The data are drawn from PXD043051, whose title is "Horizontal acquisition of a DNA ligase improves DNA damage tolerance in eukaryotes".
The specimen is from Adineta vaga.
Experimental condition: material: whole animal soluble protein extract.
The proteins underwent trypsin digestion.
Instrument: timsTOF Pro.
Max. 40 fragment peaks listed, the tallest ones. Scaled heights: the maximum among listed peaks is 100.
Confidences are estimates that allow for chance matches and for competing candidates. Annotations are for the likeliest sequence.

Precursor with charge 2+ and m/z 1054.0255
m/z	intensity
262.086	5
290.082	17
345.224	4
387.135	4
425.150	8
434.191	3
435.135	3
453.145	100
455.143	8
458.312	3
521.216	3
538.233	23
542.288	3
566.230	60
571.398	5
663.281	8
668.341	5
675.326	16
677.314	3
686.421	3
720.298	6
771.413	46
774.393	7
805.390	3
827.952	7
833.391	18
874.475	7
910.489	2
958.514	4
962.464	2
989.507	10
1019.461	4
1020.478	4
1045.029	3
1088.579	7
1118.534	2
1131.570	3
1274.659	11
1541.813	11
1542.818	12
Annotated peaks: [(345.224, "y3+ +AVR"), (458.312, "y4+ +L"), (571.398, "y5+ +I"), (686.421, "y6+ +D"), (874.475, "y8+ +GM"), (989.507, "y9+ +D"), (1088.579, "y10+ +V"), (1274.659, "y11+ +W"), (1541.813, "y14+ +PGI"), (771.413, "y14++"), (827.952, "y15++ +I"), (290.082, "b2+ +C[Carbamidomethyl]E"), (453.145, "b3+ +Y"), (566.230, "b4+ +I"), (663.281, "b5+ +P"), (720.298, "b6+ +G"), (833.391, "b7+ +I"), (1019.461, "b8+ +W"), (1118.534, "b9+ +V"), (435.135, "b3-H2O+"), (262.086, "a2+"), (425.150, "a3+"), (538.233, "a4+"), (805.390, "a7+"), (1045.029, "precursor-H2O++"), (668.341, "internal PGIWVD"), (1542.818, "y14+ iso1")]
Likeliest peptide: C[Carbamidomethyl]EYIPGIWVDGMDILAVR [high]
Elemental formula: C95H147N23O27S2; Error: +4.1 ppm; Backbone bonds with an ion: 13 of 17; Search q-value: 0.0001; Neutral mass: 2106.036 Da; Order taken from the database: C1-E2, G11-M12, A16-R18